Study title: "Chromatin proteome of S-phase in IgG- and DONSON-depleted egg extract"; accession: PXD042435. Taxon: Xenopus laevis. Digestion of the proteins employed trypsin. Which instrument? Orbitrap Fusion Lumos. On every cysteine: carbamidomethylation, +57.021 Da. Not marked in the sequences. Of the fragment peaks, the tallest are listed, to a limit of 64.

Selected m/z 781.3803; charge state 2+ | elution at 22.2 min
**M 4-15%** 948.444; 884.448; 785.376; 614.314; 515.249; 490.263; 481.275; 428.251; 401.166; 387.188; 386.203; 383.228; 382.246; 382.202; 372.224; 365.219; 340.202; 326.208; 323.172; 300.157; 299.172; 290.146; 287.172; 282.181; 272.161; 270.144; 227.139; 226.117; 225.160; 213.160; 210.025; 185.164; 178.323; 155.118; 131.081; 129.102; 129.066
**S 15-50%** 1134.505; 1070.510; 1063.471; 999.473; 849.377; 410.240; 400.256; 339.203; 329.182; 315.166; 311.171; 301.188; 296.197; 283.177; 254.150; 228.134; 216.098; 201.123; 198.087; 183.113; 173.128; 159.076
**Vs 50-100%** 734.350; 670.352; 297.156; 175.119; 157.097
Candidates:
1. VGASLADVDPM(+15.99)SLDR (confidence 99%)
Molecular formula: C64H108N18O25S
Error: +0.4 ppm
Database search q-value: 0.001
Precursor neutral mass: 1560.746 Da
Residues the ladder does not order: V1-G2, P10-M11, S12-L13
Fragment annotation: y6 734.350; y6-CH4SO 670.352; b2 157.097; y1 175.119; b4-H2O 297.156; b3 228.134; internal GAS 216.098; b4 315.166; internal SL 201.123; y10 1134.505; y7 849.377; internal GASL 329.182; b5-H2O 410.240; internal SL-CO 173.128; y10-CH4SO 1070.510; y9 1063.471; internal ASL-H2O 254.150; a5 400.256; internal SL-H2O 183.113; y9-CH4SO 999.473; internal GAS-H2O 198.087; internal AS 159.076; b5 428.251; y8-CH4SO 884.448; y4 490.263; internal ASL 272.161; y8 948.444; a2 129.102; y7-CH4SO 785.376; a4 287.172; internal SLAD 387.188; b7 614.314; internal GA 129.066; b6-H2O 481.275; internal AS-CO 131.081; y2 290.146; y3-NH3 386.203; internal LAD 300.157; internal ADVD 401.166